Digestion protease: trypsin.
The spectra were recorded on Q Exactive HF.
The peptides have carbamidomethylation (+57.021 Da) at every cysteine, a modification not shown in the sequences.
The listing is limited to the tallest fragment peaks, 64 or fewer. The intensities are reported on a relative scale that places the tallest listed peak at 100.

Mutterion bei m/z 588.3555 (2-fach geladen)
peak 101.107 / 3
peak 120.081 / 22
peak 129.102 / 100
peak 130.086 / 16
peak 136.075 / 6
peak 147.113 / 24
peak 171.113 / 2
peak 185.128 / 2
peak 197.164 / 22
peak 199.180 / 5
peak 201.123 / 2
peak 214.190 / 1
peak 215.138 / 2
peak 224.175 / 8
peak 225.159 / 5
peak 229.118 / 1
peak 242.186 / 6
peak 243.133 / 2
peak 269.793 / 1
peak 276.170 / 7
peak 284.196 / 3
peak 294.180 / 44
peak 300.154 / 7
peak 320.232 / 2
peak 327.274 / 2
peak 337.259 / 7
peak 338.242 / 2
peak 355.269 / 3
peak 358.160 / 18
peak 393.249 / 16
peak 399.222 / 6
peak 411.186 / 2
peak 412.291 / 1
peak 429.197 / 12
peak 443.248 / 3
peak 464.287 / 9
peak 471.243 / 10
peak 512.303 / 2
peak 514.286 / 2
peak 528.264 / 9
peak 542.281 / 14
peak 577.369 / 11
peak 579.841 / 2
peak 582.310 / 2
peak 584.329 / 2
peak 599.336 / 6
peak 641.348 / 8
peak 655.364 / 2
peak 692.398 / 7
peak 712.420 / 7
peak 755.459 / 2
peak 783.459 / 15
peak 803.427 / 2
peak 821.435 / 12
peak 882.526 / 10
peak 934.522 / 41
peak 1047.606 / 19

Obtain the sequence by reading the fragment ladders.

The precursor sits at m/z 588.3555 with charge 2+, so the neutral mass is 1174.696 Da.

Stepping through the y ions from the C-terminus, beginning from water plus a proton (19.018):
y1 147.113: +128.095 = K
y2 294.180: +147.067 = F
y3 393.249: +99.069 = V
y4 464.287: +71.038 = A
y5 577.369: +113.082 = L/I
y6 692.398: +115.029 = D
y7 821.435: +129.037 = E
y8 934.522: +113.087 = L/I
y9 1047.606: +113.084 = L/I
Spacing between the final y ion and MH+: 128.10 = K

In the b series, reading runs from the N-terminus and begins at a proton (1.007):
b2 242.186: +241.179 = a gap that could be K + L/I
b3 355.269: +113.083 = L/I
b5 599.336: +244.067 = a gap that could be D + E
b6 712.420: +113.084 = L/I
b7 783.459: +71.039 = A
b8 882.526: +99.067 = V
Final b -> MH+ less water: 275.17 = a gap that could be F + K

The assignment is KLLEDIAVFK, and calculation gives its mass as 1174.696 Da. The ladders do not distinguish L from I.

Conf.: high, 99%
Fragment annotation:
* 129.102 = y1-H2O
* 294.180 = y2
* 934.522 = y8
* 147.113 = y1
* 120.081 = immonium F
* 1047.606 = y9
* 358.160 = int. LED
* 130.086 = y1-NH3
* 393.249 = y3
* 783.459 = b7
* 429.197 = int. EDIA
* 821.435 = y7
* 577.369 = y5
* 471.243 = int. LLED
* 882.526 = b8
* 464.287 = y4
* 224.175 = b2-H2O
* 712.420 = b6
* 276.170 = y2-H2O
* 300.154 = int. DIA
* 337.259 = b3-H2O
* 692.398 = y6
* 399.222 = int. DIAV
* 242.186 = b2
* 599.336 = b5
* 225.159 = b2-NH3
* 101.107 = a1
* 355.269 = b3
* 284.196 = int. IAV
* 803.427 = y7-H2O
* 755.459 = a7
* 579.841 = precursor-NH3++
* 185.128 = int. IA
* 327.274 = a3
* 582.310 = b5-NH3
* 201.123 = int. DI-CO
* 243.133 = int. LE
* 215.138 = int. LE-CO
* 171.113 = int. AV
* 338.242 = b3-NH3
* 214.190 = a2
* 229.118 = int. DI